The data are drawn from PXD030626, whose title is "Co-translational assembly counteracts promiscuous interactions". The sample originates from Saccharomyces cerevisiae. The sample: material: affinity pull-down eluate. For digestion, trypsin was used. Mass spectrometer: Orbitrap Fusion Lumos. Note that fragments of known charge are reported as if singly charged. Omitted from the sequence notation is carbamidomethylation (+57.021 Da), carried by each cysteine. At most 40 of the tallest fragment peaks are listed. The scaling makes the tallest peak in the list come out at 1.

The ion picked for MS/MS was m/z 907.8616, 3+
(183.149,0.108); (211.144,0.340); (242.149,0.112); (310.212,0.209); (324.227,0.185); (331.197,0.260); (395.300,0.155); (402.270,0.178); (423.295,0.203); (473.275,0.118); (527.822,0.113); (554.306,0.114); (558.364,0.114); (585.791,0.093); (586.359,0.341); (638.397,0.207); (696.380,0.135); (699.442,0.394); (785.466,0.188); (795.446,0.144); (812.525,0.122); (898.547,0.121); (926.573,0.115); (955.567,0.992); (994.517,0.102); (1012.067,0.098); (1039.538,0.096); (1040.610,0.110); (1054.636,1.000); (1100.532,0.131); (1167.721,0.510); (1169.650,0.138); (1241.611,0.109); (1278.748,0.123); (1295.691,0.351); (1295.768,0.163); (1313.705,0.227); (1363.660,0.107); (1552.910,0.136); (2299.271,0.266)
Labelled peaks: {"y(4)": 402.270, "y(6)": 638.397, "y(7)": 785.466, "y(8)": 898.547, "y(9)": 955.567, "y(10)": 1054.636, "y(10)++": 527.822, "y(11)": 1167.721, "y(12)": 1295.768, "y(15)": 1552.910, "y(19)++": 1012.067, "y(21)": 2299.271, "b(2)": 211.144, "b(3)": 324.227, "b(4)": 423.295, "b(5)": 586.359, "b(6)": 699.442, "b(7)": 812.525, "b(8)": 926.573, "b(9)": 1040.610, "b(10)": 1169.650, "b(12)": 1313.705, "y(12)-NH3": 1278.748, "b(12)-H2O": 1295.691, "a(2)": 183.149, "a(4)": 395.300, "a(5)": 558.364, "int. LQ": 242.149, "int. PLV": 310.212, "int. PLVY": 473.275}
Top candidate: LPLVYILNNEGSLQIVGLFHVAAIK 0.95
Theoretical neutral mass: 2720.5629 Da | Precursor mass error: +0.0 ppm | Share of listed intensity explained: 85% | Bonds covered: 18 of 24 | Taxon: Saccharomyces cerevisiae | Observed mass: 2720.563 Da